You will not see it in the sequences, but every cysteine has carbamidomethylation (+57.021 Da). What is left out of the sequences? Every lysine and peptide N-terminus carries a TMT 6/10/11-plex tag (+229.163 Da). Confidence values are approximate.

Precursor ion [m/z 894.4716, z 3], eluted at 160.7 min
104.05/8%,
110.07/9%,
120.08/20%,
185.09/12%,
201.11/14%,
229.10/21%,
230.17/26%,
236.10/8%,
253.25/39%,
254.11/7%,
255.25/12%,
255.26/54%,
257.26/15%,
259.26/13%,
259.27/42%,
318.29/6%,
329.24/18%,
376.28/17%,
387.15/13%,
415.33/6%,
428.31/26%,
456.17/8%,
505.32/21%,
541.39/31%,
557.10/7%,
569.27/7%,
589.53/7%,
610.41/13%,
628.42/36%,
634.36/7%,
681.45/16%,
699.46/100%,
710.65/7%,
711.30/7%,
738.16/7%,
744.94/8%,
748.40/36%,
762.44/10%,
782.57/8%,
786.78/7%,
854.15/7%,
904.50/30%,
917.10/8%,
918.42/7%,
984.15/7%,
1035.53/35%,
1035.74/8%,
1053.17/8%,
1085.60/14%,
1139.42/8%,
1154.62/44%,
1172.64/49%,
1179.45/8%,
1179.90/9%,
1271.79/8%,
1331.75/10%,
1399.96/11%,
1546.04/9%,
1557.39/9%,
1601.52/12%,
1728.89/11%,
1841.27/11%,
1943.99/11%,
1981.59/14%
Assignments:
| m/z | ion |
|---|---|
| 104.05 | M immonium |
| 120.08 | F immonium |
| 185.09 | int(PS) |
| 201.11 | int(PM-CO) |
| 229.10 | int(PM) |
| 230.17 | cleaved tag |
| 329.24 | b1 |
| 376.28 | y1 |
| 387.15 | int(PSSD) |
| 428.31 | b2 |
| 505.32 | y2 |
| 541.39 | b3 |
| 610.41 | b4-H2O |
| 628.42 | b4 |
| 634.36 | y3 |
| 681.45 | b5-H2O |
| 699.46 | b5 |
| 748.40 | y4 |
| 904.50 | y6 |
| 1035.53 | y7 |
| 1085.60 | b9 |
| 1154.62 | b10-H2O |
| 1172.64 | b10 |
Peptide: VVISAPSSDSPMFVMGVNEEK, confident
Modified residues: only the fixed ones | Formula: C112[13C]8H195N25[15N]2O37S2 | Calculated mass: 2680.3858 Da | Explained intensity: 56% | Protein: Glyceraldehyde-3-phosphate dehydrogenase (MGAL_10B004219, A0A8B6DZ81) | Neutral mass: 2680.393 Da | Stretches of unproven order: P6-D9, P11-V14, G16-V17

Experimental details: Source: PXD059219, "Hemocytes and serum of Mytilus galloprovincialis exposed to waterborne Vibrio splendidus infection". The sample under study is from Mytilus galloprovincialis. Sample details: run type: fraction series; material: hemocytes; tmt mix: 5 control and 5 Vibrio splendidus infected pools; fraction: high pH fraction 6. Enzyme: trypsin. The spectra were recorded on LTQ Orbitrap Elite.